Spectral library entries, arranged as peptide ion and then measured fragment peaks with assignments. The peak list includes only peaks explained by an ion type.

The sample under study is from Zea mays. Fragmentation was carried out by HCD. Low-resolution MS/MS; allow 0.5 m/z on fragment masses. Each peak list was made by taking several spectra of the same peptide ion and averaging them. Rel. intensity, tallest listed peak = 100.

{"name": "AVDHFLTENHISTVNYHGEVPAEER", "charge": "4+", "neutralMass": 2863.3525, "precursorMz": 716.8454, "peaks": [[143.11,19,"a2"],[171.12,15,"b2"],[175.12,19,"y1"],[304.20,35,"y2"],[512.46,29,"y9++"],[583.04,38,"b10++"],[601.40,59,"y5"],[602.51,29,"y5 M+1"],[639.63,20,"b11++"],[700.51,100,"y6 or y12++"],[712.70,21,"precursor-H2O++++"],[755.68,21,"b20+++"],[766.15,25,"y20+++"],[794.60,76,"y14++"],[815.03,28,"y21+++"],[840.28,27,"b15++"],[886.50,72,"y8"],[887.54,35,"y8 M+1"],[921.69,15,"b16++"],[1023.57,30,"y9"],[1027.58,33,"b9"],[1028.64,14,"b9 M+1"]]}
Match confidence: 99%

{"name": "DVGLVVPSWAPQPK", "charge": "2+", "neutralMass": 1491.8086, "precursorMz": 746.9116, "peaks": [[187.11,21,"a2"],[215.16,18,"b2"],[226.19,17,"y2-H2O"],[244.23,21,"y2 or a3"],[272.15,47,"b3"],[357.28,15,"a4"],[385.27,39,"b4"],[456.37,13,"a5"],[469.36,40,"y4"],[470.34,10,"y4 M+1"],[484.34,25,"b5"],[540.43,11,"y5"],[583.41,7,"b6"],[738.22,8,"precursor-H2O++"],[910.55,100,"y8"],[911.56,37,"y8 M+1"],[1009.61,37,"y9"],[1010.59,13,"y9 M+1"],[1108.68,21,"y10"],[1109.64,15,"y10 M+1"]]}
Match confidence: 99%

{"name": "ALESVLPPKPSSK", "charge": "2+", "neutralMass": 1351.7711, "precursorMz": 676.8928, "peaks": [[129.34,12,"y1-H2O"],[147.12,7,"y1"],[157.11,21,"a2"],[185.13,18,"b2"],[314.22,6,"b3"],[383.29,12,"b4-H2O"],[418.35,16,"y4"],[472.37,6,"a5"],[482.37,16,"b5-H2O"],[500.35,8,"b5"],[643.49,10,"y6"],[722.50,7,"y7-H2O"],[740.53,100,"y7"],[741.54,27,"y7 M+1"],[853.63,24,"y8"],[854.68,6,"y8 M+1"],[1039.63,10,"y10"],[1040.64,4,"y10 M+1"],[1168.76,7,"y11"]]}
Match confidence: 99%